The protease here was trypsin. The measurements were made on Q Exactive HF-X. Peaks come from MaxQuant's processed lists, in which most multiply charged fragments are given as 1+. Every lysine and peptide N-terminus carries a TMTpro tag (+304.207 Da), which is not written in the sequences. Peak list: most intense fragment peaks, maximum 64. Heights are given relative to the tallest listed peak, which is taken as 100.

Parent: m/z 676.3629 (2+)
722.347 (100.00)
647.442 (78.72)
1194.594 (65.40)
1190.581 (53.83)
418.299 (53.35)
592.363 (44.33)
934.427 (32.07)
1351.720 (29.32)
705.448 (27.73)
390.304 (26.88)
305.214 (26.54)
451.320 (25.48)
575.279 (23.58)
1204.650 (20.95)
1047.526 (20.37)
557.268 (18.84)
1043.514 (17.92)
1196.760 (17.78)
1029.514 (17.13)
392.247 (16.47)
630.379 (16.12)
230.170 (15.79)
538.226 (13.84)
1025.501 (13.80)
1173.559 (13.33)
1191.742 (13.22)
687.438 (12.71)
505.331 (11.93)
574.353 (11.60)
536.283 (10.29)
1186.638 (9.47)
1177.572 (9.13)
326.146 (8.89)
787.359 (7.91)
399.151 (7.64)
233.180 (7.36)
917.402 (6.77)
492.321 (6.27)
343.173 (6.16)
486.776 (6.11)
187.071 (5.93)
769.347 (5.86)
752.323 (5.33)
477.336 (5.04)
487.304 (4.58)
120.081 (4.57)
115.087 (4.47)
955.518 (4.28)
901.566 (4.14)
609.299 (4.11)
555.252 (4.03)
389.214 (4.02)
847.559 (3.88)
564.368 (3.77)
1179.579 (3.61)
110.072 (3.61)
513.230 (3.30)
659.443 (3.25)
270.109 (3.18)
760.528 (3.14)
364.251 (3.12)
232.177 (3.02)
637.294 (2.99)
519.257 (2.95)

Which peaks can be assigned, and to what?
y4 536.283, y6 722.347, y8 934.427, b1 418.299, b3 630.379, b6(2+) 486.776, b8 1186.638, y4-NH3 519.257, y8-NH3 917.402, b6-NH3 955.518, a1 390.304, precursor 1351.720, int(PDG) 270.109, int(GER) 343.173, int(PDGE) 399.151, int(PDGER) 555.252, immonium F 120.081, whole tag 305.214

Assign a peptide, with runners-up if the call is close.
IPDGERVDF
P(correct): 98%
Not ruled out: none close

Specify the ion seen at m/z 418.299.
You are looking at b1 at m/z 418.299, which corresponds to the first residue (I), charge 1+.

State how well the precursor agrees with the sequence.
Calculated m/z 676.3625 implies an error of +0.6 ppm.

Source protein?
Troponin T, cardiac muscle (TNNT2, P45379), residues 89 to 97.